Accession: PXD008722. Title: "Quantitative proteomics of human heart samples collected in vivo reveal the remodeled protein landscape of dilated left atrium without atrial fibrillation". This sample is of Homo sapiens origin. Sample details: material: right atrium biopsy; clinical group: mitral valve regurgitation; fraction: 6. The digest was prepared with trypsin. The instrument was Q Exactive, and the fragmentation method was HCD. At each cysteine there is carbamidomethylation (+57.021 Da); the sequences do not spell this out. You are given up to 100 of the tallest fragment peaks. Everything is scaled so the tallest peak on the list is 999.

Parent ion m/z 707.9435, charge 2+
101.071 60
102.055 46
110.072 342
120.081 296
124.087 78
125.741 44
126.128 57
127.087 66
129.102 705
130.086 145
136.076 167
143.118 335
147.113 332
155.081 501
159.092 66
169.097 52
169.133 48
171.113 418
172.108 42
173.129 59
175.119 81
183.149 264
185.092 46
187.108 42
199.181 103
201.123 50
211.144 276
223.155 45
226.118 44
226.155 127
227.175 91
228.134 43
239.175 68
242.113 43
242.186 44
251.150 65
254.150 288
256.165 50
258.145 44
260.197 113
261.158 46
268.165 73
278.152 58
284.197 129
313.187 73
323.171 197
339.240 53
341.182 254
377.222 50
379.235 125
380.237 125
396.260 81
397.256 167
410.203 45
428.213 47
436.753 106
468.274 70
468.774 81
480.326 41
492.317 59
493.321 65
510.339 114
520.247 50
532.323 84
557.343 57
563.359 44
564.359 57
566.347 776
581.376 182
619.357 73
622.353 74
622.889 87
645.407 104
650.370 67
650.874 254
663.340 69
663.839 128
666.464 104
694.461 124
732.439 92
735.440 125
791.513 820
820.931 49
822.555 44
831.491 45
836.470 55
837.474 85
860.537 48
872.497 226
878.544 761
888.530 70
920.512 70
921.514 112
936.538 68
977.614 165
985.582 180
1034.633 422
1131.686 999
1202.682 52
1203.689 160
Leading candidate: GILPGVSPLALHIK
Posterior probability: 99%
Calculated monoisotopic mass: 1413.8708 Da; Explained intensity: 66%; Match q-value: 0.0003; Protein: Inactive phospholipase C-like protein 1 (PLCL1, Q15111); Observed mass: 1413.872 Da; Order not shown by the fragments: G1-I2
Assigned peaks: 147.11 -> y1, 260.20 -> y2, 397.26 -> y3, 510.34 -> y4, 581.38 -> y5, 694.46 -> y6, 791.51 -> y7, 396.26 -> y7^2, 878.54 -> y8, 977.61 -> y9, 1034.63 -> y10, 1131.69 -> y11, 566.35 -> y11^2, 622.89 -> y12^2, 171.11 -> b2, 284.20 -> b3, 129.10 -> y1-18, 130.09 -> y1-17, 242.19 -> y2-18, 860.54 -> y8-18, 557.34 -> y11-18^2, 143.12 -> a2, 127.09 -> internal PG-28, 155.08 -> internal PG, 169.10 -> internal VS-18, 183.15 -> internal LP-28, 185.09 -> internal SP, 187.11 -> internal VS, 199.18 -> internal IL-28, 211.14 -> internal LP, 223.16 -> internal LH-28, 227.18 -> internal IL, 251.15 -> internal LH, 254.15 -> internal PGV, 268.17 -> internal LPG, 341.18 -> internal PGVS, 532.32 -> internal PLALH, 645.41 -> internal PLALHI, 110.07 -> Imm-H